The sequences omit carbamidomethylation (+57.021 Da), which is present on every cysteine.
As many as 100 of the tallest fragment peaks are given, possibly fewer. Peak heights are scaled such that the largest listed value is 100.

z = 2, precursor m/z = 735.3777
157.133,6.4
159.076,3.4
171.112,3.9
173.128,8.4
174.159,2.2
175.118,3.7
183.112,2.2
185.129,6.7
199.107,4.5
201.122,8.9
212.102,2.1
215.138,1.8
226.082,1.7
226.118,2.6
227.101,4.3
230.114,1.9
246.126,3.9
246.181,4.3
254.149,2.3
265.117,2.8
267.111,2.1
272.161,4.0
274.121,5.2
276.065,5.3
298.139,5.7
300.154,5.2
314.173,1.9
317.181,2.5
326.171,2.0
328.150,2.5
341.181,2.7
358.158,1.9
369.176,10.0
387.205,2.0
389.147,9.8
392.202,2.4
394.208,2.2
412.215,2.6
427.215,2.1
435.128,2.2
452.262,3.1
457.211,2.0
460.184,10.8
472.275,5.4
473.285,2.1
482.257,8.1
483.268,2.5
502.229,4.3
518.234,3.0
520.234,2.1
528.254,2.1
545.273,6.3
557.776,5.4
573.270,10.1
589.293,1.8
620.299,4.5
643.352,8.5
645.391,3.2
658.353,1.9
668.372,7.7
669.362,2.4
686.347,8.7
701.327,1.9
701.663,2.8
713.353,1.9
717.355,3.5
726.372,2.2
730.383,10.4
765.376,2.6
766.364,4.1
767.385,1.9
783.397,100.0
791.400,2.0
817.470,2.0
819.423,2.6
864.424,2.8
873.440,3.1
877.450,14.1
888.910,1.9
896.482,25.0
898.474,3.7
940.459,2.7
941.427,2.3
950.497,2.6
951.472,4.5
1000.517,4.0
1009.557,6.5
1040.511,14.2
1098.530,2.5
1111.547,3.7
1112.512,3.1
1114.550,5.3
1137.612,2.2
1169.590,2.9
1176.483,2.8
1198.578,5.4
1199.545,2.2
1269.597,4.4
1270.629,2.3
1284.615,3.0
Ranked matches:
1) SIASAYFSPVTGNR (confidence 90%)
Theoretical neutral mass: 1468.7310 Da
Precursor error: +6.7 ppm
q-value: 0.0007
Protein match: WD repeat-containing protein 76 (Wdr76, A0A9J7G8W8)
Taxon: Cricetulus griseus
Neutral mass: 1468.741 Da
Matched peaks: a2 (173.128); y1 (175.118); b2-H2O (183.112); b2 (201.122); b3-H2O (254.149); b3 (272.161); b4-H2O (341.181); b5-H2O (412.215); y6 (643.352); y7-NH3 (713.353); p-H2O++ (726.372); y7 (730.383); y8 (877.450); y9 (1040.511); y10 (1111.547); y11 (1198.578)

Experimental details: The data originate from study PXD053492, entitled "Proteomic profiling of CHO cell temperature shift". Species: Cricetulus griseus. Sample conditions: strain: CHO-K1 (monoclonal antibody producing); material: cells; medium: SFM-II; treatment: 37 °C (no shift). The protease here was trypsin. The mass spectrometer used was Orbitrap Eclipse, with HCD as the fragmentation method.